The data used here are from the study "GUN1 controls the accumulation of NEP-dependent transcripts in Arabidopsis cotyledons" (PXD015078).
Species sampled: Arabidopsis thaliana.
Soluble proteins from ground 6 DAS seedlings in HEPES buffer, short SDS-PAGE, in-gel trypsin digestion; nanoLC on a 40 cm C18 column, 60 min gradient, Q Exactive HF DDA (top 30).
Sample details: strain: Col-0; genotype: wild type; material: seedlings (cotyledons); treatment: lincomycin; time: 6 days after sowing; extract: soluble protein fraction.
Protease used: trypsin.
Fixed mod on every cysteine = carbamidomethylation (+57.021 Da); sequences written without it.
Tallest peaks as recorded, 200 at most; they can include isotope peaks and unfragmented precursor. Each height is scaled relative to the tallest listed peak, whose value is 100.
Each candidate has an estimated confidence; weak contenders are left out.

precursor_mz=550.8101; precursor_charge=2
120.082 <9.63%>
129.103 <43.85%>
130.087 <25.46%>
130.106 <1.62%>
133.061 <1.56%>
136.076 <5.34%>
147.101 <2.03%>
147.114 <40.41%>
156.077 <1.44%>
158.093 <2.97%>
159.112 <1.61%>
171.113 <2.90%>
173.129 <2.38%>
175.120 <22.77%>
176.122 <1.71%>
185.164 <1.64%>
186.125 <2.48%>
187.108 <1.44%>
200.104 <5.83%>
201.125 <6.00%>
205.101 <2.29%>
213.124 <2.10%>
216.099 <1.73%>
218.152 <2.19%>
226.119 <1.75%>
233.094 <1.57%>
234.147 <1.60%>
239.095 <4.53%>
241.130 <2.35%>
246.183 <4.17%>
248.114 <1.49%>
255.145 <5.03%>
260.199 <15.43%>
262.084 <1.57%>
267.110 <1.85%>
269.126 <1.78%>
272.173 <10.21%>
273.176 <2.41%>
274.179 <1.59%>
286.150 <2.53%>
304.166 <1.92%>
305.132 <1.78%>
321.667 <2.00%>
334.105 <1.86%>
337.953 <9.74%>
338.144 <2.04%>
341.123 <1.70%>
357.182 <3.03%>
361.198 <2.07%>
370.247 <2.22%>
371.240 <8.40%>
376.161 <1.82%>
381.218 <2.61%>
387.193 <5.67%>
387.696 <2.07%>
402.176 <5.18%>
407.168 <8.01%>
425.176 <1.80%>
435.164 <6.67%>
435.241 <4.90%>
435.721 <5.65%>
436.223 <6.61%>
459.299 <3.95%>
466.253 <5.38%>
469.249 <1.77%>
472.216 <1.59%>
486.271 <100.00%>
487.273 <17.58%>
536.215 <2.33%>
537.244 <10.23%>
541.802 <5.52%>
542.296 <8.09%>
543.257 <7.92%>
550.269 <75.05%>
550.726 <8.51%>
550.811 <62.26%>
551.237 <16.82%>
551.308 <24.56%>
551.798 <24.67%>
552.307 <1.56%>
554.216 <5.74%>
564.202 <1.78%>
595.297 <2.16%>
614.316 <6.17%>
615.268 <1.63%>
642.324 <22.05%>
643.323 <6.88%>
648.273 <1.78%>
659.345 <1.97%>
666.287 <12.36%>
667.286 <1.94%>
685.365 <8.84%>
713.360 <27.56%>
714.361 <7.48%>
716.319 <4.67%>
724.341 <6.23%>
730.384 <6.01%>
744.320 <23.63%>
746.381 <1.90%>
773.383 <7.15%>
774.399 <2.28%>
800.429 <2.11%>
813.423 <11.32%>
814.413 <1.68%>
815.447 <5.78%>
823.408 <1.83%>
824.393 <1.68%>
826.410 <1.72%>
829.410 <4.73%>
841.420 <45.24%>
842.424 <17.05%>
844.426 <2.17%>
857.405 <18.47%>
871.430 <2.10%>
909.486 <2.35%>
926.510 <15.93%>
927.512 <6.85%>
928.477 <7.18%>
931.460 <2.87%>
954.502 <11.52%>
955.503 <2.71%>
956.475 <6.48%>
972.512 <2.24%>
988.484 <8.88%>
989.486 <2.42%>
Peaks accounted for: y(1)-H2O 129.103; y(1)-NH3 130.087; y(1)-H2O 13C 130.106; y(1) 147.114; y(2) 260.199; b(2)-NH3 269.126; b(2) 286.150; b(6)²⁺ 321.667; b(7)²⁺ 357.182; y(3)-H2O 370.247; y(4) 459.299; b(9)-NH3²⁺ 469.249; b(4) 472.216; parent-H2O²⁺ 541.802; parent-NH3²⁺ 542.296; b(5) 543.257; parent²⁺ 550.811; parent²⁺ 13C 551.308; b(6) 642.324; b(6) 13C 643.323; a(7) 685.365; b(7) 713.360; b(7) 13C 714.361; a(8) 813.423; y(8) 815.447; b(8)-H2O 823.408; b(8)-NH3 824.393; b(8) 841.420; b(8) 13C 842.424; a(9) 926.510; a(9) 13C 927.512; b(9) 954.502; b(9) 13C 955.503
ID: ERGEAVAQLK
P(correct): 98%
PTMs: none; Elemental formula: C46H81N15O16; Precursor mass error: +6.4 ppm; Bond coverage: 7 of 9; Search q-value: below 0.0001; Precursor neutral mass: 1099.606 Da; Stretches of unproven order: E1-R2, G3-E4